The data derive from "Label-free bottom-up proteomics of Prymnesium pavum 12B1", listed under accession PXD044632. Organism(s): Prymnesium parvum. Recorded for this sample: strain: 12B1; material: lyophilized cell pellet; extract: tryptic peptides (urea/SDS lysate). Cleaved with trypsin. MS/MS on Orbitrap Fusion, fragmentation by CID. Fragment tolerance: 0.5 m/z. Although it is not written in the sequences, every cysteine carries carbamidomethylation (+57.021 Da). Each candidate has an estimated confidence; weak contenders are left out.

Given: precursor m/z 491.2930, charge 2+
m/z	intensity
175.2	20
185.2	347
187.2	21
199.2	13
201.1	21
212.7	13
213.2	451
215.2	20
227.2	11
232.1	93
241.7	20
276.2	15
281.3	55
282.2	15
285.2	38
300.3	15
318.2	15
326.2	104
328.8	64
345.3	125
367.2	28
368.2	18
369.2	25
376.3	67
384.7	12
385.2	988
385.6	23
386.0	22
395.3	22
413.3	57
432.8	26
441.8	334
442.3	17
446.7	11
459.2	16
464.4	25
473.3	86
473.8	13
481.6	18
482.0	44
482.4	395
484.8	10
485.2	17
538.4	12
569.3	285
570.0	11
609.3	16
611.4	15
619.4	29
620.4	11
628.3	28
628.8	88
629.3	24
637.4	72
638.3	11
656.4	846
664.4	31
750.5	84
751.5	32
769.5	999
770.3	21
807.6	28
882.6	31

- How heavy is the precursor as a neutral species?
  Multiplying (m/z − 1.00728) by 2 gives a neutral mass of 980.571 Da.

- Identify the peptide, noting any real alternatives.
  VLLSSHLGR, very high, 99%

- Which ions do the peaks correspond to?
  y(1) = 175.2, a(2) = 185.2, b(2) = 213.2, y(2)-NH3 = 215.2, y(2) = 232.1, y(4)++ = 241.7, y(5)++ = 285.2, b(3) = 326.2, y(6)++ = 328.8, y(3) = 345.3, y(7)++ = 385.2, b(4)-H2O = 395.3, b(4) = 413.3, y(8)++ = 441.8, y(5) = 569.3, b(6)-H2O = 619.4, b(6)-H2O M+1 = 620.4, b(6) = 637.4, y(6) = 656.4, b(7) = 750.5, y(7) = 769.5, y(7) M+1 = 770.3, b(8) = 807.6, y(8) = 882.6

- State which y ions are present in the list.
  y1, y2, y3, y4, y5, y6, y7 and y8.

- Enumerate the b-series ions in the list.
  b2, b3, b4, b6, b7 and b8.

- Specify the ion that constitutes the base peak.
  The peak at m/z 769.5 belongs to y(7), i.e. the last 7 residues (LSSHLGR), charge 1+.

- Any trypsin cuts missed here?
  None were missed.